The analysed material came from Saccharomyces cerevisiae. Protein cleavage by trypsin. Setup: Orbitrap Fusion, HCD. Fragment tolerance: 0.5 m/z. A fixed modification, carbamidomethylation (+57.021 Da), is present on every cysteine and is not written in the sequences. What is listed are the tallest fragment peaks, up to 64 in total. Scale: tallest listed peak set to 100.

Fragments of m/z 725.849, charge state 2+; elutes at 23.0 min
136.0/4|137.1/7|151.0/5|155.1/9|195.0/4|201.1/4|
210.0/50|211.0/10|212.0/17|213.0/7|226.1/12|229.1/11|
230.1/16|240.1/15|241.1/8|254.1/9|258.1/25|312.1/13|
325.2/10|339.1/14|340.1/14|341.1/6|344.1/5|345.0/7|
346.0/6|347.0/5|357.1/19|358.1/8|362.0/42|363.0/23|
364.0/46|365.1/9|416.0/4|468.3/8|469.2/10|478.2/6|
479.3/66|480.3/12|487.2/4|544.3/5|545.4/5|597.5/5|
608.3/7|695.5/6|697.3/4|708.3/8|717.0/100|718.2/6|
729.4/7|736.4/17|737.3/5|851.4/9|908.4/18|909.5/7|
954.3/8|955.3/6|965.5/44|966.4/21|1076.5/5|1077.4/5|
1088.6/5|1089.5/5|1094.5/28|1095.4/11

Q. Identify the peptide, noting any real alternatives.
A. QEVEGGDGAEPQVK[Label:13C(6)15N(2)]
Chance of being right: 0.99

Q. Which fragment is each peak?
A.
mz,ion
155.1,y1
254.1,y2
479.3,y4
608.3,y5
736.4,y7
851.4,y8
908.4,y9
965.5,y10
1094.5,y11
597.5,y12(2+)
258.1,b2
357.1,b3
137.1,y1-H2O
1076.5,y11-H2O
240.1,b2-H2O
339.1,b3-H2O
340.1,b3-NH3
468.3,b4-H2O
469.2,b4-NH3
697.3,b7-H2O
954.3,b10-H2O
230.1,a2
717.0,precursor-H2O(2+)
480.3,y4 isotope
737.3,y7 isotope
909.5,y9 isotope
966.4,y10 isotope
1095.4,y11 isotope

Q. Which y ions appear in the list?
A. y1, y2, y4, y5, y7, y8, y9, y10, y11 and y12.

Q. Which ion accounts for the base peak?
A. The ion precursor-H2O(2+) accounts for m/z 717.0: the whole peptide after loss of water.

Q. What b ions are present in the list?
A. b2 and b3.